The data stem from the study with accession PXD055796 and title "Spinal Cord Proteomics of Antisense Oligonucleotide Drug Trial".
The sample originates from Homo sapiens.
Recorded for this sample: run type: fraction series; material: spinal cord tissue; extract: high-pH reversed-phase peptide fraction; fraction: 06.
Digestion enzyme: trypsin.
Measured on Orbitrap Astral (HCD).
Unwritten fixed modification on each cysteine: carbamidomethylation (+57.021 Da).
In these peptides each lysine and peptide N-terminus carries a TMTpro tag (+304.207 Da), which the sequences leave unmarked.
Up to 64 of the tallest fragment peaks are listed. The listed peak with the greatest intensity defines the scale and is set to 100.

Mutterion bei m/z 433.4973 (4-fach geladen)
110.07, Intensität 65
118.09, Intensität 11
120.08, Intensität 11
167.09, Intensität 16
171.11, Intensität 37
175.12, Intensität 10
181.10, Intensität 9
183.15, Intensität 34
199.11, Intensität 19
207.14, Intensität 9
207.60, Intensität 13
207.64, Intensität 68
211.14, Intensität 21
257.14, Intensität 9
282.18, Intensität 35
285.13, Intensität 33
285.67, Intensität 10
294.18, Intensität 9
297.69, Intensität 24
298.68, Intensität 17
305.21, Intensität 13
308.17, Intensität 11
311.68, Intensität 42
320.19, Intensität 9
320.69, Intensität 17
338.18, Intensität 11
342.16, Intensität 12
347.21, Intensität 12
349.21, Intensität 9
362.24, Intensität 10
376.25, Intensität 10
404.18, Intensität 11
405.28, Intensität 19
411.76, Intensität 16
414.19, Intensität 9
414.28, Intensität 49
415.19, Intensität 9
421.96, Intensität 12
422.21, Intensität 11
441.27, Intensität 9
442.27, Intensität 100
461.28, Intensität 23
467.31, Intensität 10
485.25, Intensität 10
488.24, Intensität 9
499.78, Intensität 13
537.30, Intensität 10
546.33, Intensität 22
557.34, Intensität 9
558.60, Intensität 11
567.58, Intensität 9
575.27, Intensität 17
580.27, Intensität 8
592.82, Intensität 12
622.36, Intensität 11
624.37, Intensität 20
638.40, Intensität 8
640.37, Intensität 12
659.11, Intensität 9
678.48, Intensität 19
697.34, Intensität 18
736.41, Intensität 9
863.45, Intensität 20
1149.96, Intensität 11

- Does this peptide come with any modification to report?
  No modifications to list.

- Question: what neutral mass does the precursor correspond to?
  In daltons, 1729.960, from (m/z − 1.00728) × 4.

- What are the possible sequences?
  HPTPLALGHFHTV
Estimated confidence: confident, 99%

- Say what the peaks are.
  immonium H: 110.07
y1: 118.09
immonium F: 120.08
int(PLA): 282.18
tag ion: 305.21
int(LGH): 308.17
b3-18(2+): 311.68
b3(2+): 320.69
y3-18: 338.18
int(GHF): 342.16
a1: 414.28
b1: 442.27
b6(2+): 461.28
y4-18: 485.25
y10-18(2+): 537.30
b8(2+): 546.33
b3-18: 622.36
b3: 640.37
y6: 697.34
y8-18: 863.45

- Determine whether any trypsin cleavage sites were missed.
  Zero.